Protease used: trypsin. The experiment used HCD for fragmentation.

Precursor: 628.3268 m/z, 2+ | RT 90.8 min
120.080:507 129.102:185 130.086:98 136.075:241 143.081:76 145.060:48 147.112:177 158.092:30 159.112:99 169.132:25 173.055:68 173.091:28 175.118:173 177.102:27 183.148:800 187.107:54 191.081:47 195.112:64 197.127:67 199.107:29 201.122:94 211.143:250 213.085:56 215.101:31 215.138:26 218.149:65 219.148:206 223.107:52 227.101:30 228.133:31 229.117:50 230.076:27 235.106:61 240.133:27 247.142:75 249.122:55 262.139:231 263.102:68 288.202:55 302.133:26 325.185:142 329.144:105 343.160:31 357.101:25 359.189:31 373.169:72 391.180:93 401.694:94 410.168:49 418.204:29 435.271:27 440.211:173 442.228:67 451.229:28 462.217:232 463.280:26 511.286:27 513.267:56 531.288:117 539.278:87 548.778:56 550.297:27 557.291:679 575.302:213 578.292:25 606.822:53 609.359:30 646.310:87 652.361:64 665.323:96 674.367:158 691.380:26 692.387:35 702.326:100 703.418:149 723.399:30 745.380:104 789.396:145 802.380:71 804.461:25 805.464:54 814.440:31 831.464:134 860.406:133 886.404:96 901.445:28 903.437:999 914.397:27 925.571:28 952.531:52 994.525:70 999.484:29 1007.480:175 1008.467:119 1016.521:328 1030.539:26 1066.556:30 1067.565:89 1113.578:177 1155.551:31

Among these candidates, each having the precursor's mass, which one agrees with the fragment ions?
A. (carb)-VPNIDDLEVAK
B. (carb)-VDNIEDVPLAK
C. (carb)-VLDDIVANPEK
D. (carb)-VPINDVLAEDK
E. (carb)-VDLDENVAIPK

Answer: D
Matches among the b and y ions: 9 for A, 5 for B, 4 for C, 14 for D and 4 for E.

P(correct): 0.99
Ion assignments:
903.437,y8
557.291,y10^2
1016.521,y9
462.217,y4
262.139,y2
575.302,y5
129.102,y1-H2O
1113.578,y10
147.112,y1
440.211,int PIND
674.367,y6
789.396,y7
325.185,int PIN
329.144,int NDV
130.086,y1-NH3
886.404,y8-NH3
391.180,y3
539.278,int PINDV
143.081,b1
373.169,y3-H2O
994.525,b9
442.228,int INDV
652.361,int PINDVL
548.778,y10-NH3^2
343.160,int IND
240.133,b2